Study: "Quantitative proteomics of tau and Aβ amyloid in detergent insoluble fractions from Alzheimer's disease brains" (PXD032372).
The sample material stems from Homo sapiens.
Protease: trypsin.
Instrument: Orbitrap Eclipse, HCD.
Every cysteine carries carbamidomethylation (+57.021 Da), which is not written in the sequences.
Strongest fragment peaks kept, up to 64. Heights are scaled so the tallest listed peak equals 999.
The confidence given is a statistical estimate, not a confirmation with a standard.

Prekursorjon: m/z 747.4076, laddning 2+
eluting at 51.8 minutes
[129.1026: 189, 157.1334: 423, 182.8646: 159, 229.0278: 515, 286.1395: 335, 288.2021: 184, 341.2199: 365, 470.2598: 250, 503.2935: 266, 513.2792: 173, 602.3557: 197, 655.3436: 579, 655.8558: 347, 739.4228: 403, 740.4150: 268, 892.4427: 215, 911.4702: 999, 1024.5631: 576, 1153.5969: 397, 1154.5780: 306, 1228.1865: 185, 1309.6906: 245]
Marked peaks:
a2	157.1334
internal K(fo)E	286.1395
y2	288.2021
b3	341.2199
b4	470.2598
y4	503.2935
y5	602.3557
y11^2	655.3436
y6	739.4228
b8	892.4427
y8	911.4702
y9	1024.5631
y10	1153.5969
y11	1309.6906
Ranked matches:
1) AIK(fo)ELGDHVTNLR | fairly high
Modified residues: formylation on K3
Formula: C64H108N20O21
Monoisotopic mass: 1492.7998 Da
Mass error: +0.6 ppm
Backbone bonds with an ion: 8 of 12
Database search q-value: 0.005
Organism: Homo sapiens